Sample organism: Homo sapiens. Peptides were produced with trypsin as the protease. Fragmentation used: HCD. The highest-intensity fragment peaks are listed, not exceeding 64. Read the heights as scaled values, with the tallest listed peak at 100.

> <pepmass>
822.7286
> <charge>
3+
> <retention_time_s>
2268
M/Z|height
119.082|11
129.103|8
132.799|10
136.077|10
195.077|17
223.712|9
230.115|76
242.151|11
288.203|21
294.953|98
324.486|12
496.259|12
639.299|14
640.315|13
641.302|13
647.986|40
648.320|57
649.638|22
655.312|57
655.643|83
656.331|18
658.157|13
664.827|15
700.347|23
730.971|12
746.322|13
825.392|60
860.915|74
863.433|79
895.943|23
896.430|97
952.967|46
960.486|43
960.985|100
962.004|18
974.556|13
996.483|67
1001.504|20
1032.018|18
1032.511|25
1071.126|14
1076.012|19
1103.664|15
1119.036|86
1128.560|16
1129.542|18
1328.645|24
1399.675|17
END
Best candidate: TQSSASLAASYAAQ[Deamidated]QHPQAAASYR
Estimated confidence: 55%
Other candidates: TQSSASLAASYAAQQ[Deamidated]HPQAAASYR 40%
Same sequence; the site is what is uncertain.
Organism: Homo sapiens
Fragment matches for the leading candidate: Imm-Y = 136.08; b2 = 230.12; y4 = 496.26; y12++ = 664.83; y13++ = 700.35; y15++ = 825.39; y16++ = 860.92; y8 = 863.43; y17++ = 896.43; y18++ = 952.97; y19++ = 996.48; y20++ = 1032.02; y20++ isotope = 1032.51; y22++ = 1119.04; y10 = 1128.56; y12 = 1328.65; y13 = 1399.68